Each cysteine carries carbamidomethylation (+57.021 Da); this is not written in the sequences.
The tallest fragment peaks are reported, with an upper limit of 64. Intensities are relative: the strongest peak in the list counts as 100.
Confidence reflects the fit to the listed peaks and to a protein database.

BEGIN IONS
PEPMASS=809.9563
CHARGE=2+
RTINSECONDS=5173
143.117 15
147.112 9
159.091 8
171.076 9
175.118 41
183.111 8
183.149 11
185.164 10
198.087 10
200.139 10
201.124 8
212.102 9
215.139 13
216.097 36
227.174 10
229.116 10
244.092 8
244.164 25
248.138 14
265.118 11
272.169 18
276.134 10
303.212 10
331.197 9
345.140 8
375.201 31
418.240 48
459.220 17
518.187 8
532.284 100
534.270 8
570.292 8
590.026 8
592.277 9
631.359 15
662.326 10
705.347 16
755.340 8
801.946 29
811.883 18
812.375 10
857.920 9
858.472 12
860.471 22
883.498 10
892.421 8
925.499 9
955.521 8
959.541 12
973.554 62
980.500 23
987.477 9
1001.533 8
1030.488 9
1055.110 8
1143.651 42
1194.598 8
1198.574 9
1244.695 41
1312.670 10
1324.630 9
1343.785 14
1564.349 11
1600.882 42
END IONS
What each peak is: y1 +K at 147.112, y2 +P at 244.164, y3 +S at 331.197, y8 at 860.471, y9 +I at 973.554, y11 +GI at 1143.651, y12 +T at 1244.695, y13 +V at 1343.785, b2 +QF at 276.134, b3 +V at 375.201, b4-NH3 at 459.220, a2 at 248.138
First choice: QFVTGIIDSLTISPK
Confidence: 0.99
PTMs: none
Calculated monoisotopic mass: 1617.8978 Da
Explained intensity: 28%
Cleavages seen: 8 of 14
Protein match: Matrilin-2 (MATN2, O00339)
Location: 676-690
Organism: Homo sapiens
Measured neutral mass: 1617.898 Da
Residues whose order the peaks leave open: Q1-F2, G5-I6, D8-I12

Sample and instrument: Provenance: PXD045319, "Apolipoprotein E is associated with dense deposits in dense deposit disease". The sample material stems from Homo sapiens. Sample details: material: laser-microdissected glomeruli (FFPE kidney biopsy); clinical group: dense deposit disease. Proteins were digested with trypsin.